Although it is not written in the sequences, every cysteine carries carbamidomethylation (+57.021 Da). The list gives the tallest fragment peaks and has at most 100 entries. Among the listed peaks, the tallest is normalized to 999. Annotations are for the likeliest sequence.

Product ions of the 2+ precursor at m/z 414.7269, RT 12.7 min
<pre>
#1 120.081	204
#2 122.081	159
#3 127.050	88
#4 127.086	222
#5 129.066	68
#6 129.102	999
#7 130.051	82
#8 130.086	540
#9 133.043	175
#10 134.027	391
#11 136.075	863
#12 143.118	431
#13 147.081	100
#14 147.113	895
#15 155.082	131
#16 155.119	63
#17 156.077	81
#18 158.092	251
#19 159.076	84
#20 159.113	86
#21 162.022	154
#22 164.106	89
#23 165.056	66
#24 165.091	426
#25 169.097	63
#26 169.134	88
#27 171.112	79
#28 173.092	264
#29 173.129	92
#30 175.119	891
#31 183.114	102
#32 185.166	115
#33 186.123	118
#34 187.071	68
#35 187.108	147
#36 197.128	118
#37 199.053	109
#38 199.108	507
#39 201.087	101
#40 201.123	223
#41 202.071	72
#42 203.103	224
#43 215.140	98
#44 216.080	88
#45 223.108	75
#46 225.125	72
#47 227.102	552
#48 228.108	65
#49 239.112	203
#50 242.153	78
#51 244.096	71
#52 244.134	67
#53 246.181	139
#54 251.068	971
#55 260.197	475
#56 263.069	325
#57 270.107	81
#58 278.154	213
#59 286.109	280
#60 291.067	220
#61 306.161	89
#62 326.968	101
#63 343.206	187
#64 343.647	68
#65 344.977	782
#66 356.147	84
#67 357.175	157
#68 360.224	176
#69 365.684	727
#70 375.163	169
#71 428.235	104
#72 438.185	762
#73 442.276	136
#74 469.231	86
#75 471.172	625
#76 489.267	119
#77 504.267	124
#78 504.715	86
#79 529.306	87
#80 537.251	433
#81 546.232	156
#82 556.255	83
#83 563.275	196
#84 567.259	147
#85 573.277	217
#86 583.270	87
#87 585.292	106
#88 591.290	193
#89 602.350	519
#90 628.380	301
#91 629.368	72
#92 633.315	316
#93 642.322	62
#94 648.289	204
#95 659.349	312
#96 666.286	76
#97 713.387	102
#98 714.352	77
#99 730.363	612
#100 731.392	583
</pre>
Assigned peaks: y1 147.113; y2 246.181; y3 360.224; y4 489.267; y5 602.350; y6 731.392; b2 227.102; b4 469.231; b5 583.270; y1-H2O 129.102; y1-NH3 130.086; y6-H2O 713.387; a2 199.108
Peptide: (+26)-AEIENVK
Match probability: 85%
Monoisotopic mass: 827.4389 Da
Explained intensity: 22%
Bonds covered: 6 of 6
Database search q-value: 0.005
Organism: Homo sapiens
Neutral mass: 827.439 Da
Stretches of unproven order: none

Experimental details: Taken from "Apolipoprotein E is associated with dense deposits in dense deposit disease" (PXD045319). The sample was taken from Homo sapiens. Protease used: trypsin.